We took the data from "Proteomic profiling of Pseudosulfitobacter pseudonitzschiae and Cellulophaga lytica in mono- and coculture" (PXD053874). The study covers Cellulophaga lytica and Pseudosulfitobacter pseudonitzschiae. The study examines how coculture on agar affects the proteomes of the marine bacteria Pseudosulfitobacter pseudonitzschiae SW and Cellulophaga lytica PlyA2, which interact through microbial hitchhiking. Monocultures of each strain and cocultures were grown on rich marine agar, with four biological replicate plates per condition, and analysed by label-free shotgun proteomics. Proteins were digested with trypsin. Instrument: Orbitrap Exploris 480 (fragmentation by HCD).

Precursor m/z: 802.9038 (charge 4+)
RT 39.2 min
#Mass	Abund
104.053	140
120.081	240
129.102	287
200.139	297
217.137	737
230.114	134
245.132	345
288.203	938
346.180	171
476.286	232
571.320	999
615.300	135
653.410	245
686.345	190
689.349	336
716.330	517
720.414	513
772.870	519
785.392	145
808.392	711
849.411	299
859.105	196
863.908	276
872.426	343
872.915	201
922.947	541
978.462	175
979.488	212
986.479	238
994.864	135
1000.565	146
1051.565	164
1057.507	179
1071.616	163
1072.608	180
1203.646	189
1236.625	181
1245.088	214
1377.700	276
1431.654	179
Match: MLTFKVPSFNAQTQAISDATAHYDPADLR
P(correct): 99%
Lower-ranked matches: -
Chemical formula: C142H218N38O45S | Theoretical neutral mass: 3207.5659 Da | Precursor mass error: +6.3 ppm | Matched intensity: 74% | Backbone bonds with an ion: 16 of 28 | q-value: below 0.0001 | Taxon: Cellulophaga lytica | Neutral mass: 3207.586 Da
What each peak is: 288.203: y2; 571.320: y5; 686.345: y6; 849.411: y7; 986.479: y8; 1057.507: y9; 615.300: y11++; 1431.654: y13; 716.330: y13++; 772.870: y14++; 808.392: y15++; 872.426: y16++; 922.947: y17++; 1245.088: y23++; 245.132: b2; 346.180: b3; 720.414: b6; 1051.565: b9; 863.908: y16-NH3++; 978.462: y18-NH3++; 217.137: a2; 230.114: int. QT; 476.286: int. TFKV; 104.053: immonium M; 120.081: immonium F